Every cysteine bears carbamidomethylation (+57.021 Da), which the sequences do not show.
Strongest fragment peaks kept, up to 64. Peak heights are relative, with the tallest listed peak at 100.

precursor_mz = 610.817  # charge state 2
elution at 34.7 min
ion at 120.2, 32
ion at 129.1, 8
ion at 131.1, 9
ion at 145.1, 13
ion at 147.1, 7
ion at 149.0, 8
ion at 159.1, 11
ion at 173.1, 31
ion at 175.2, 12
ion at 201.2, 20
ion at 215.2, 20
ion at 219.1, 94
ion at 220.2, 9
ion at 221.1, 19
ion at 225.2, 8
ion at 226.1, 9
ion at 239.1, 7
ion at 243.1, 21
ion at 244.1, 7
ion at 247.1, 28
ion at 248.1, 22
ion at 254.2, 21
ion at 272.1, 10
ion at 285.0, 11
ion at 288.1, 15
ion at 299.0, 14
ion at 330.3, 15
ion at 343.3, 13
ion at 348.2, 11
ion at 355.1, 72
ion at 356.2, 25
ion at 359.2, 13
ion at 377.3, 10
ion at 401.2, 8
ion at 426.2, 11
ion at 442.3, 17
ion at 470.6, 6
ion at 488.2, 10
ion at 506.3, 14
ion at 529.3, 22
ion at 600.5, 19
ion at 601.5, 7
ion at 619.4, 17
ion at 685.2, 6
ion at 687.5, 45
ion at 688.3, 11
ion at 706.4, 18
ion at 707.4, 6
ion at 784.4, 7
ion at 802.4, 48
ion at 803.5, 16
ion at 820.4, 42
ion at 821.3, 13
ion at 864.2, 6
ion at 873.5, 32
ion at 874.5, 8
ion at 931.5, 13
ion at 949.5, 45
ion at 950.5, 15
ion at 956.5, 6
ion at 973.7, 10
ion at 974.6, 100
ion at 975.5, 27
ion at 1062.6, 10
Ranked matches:
* FVTADSASVAPR (confidence 99%)
Mods: none | Chemical formula: C53H85N15O18 | Theoretical neutral mass: 1219.6197 Da | Cleavages seen: 10 of 11 | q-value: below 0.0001 | Order taken from the database: F1-V2
Fragment matches: 175.2 = y1 +R, 272.1 = y2 +P, 343.3 = y3 +A, 442.3 = y4 +V, 529.3 = y5 +S, 600.5 = y6 +A, 687.5 = y7 +S, 802.4 = y8 +D, 873.5 = y9 +A, 974.6 = y10 +T, 247.1 = b2 +FV, 348.2 = b3 +T, 949.5 = b10, 254.2 = y2-H2O, 784.4 = y8-H2O, 956.5 = y10-H2O, 330.3 = b3-H2O, 401.2 = b4-H2O, 931.5 = b10-H2O, 219.1 = a2, 506.3 = a5, 601.5 = y6 isotope, 688.3 = y7 isotope, 803.5 = y8 isotope, 874.5 = y9 isotope, 950.5 = b10 isotope, 975.5 = y10 isotope

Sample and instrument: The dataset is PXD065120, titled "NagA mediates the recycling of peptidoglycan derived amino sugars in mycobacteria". Derived from Mycolicibacterium smegmatis. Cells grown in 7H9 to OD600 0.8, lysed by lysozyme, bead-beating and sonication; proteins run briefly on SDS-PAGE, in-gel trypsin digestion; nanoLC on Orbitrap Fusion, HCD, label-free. Recorded for this sample: material: whole cells; medium: Middlebrook 7H9; time: mid-exponential phase (OD600 0.8); genotype: wild type. Proteins were digested with trypsin. Instrument: Orbitrap Fusion. MS2 resolution: low (0.5 m/z tolerance).